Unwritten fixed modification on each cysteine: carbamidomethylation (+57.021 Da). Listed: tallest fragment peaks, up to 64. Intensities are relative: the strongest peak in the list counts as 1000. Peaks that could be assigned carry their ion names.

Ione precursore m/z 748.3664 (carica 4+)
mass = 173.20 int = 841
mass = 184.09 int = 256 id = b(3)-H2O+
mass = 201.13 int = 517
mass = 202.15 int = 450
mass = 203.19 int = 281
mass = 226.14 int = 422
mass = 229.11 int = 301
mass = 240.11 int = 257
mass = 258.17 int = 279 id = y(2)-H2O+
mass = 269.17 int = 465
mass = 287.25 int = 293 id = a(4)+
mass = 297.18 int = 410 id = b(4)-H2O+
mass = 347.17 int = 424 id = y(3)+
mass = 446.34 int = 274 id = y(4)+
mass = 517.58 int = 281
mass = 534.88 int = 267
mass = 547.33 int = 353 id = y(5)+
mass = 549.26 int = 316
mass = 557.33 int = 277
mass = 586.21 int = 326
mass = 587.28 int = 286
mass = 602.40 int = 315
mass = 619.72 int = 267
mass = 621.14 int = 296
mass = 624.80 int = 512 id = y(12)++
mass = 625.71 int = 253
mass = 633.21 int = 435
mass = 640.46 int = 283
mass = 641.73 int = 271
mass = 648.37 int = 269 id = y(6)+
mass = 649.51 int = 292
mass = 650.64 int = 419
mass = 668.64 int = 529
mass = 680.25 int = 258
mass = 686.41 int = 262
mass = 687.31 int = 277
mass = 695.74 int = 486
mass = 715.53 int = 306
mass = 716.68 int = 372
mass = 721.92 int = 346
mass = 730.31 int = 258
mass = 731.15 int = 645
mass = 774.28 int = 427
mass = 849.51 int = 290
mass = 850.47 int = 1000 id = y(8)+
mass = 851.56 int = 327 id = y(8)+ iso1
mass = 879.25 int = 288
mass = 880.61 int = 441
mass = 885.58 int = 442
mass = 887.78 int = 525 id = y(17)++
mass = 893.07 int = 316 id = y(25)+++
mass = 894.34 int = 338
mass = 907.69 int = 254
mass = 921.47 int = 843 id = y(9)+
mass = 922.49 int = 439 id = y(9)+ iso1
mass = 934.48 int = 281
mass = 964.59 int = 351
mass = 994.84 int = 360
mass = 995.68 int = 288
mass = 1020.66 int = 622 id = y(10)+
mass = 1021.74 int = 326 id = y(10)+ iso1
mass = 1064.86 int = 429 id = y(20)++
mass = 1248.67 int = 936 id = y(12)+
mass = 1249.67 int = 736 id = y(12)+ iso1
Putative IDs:
  GGSLESDGCPKEPAKTQPMVATTTTVAEK	90%
Modified residues: only the fixed ones; Calculated mass: 2989.4373 Da; Mass error: -0.3 ppm; Matched intensity: 38%; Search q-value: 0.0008; Species: Mus musculus; Order not shown by the fragments: G1-L4, E5-C9, P10-E12, P13-Q17, P18-M19, A27-K29

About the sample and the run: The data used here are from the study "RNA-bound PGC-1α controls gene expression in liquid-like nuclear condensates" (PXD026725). The specimen is from Mus musculus. Protease: trypsin. Low-resolution MS/MS; allow 0.5 m/z on fragment masses.